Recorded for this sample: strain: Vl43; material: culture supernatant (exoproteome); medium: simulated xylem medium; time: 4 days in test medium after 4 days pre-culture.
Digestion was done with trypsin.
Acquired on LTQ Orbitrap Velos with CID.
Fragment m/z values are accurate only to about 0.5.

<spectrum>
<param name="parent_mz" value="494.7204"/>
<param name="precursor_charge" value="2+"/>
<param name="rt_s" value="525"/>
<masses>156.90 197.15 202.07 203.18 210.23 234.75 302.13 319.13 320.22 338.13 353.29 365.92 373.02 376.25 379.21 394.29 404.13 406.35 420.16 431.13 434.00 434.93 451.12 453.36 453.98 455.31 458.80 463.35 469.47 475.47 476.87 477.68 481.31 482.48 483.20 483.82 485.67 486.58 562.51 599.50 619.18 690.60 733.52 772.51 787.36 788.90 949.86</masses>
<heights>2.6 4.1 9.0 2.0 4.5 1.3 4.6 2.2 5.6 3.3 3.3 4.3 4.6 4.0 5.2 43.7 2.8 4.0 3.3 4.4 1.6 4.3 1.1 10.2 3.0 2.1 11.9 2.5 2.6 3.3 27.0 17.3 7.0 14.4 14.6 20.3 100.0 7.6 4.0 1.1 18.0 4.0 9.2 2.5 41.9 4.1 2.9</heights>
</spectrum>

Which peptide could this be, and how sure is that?
NSPAGGDGDAK (almost certain)

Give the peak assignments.
202.07,b2
353.29,b4-NH3
394.29,y9++
485.67,precursor-H2O++
619.18,y7
787.36,y9

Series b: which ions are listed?
b2.

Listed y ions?
y7 and y9.